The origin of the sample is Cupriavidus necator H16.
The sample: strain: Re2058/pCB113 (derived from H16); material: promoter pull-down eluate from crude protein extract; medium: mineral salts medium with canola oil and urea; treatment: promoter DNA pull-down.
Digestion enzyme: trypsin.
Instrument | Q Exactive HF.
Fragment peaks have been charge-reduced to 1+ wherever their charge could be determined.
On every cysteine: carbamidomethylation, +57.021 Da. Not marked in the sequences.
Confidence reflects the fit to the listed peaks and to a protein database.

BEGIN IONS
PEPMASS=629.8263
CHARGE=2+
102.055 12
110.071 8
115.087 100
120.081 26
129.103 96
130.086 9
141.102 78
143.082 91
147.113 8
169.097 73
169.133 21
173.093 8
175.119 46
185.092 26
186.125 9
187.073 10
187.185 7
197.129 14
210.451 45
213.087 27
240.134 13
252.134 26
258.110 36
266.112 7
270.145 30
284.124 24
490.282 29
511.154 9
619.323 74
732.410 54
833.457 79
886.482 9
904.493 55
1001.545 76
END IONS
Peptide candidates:
1. AADPATIEAMLR 99%
Monoisotopic mass: 1257.6387 Da
Mass error: -0.5 ppm
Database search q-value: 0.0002
Labelled peaks:
175.12 y1
490.28 y4
619.32 y5
732.41 y6
833.46 y7
904.49 y8
1001.55 y9
143.08 b2
258.11 b3
886.48 y8-H2O
115.09 a2
141.10 int PA-CO
169.10 int PA
173.09 int AT
185.09 int DP-CO
187.07 int AD
213.09 int DP
252.13 int PAT-H2O
270.15 int PAT
284.12 int ADP
102.06 imm. E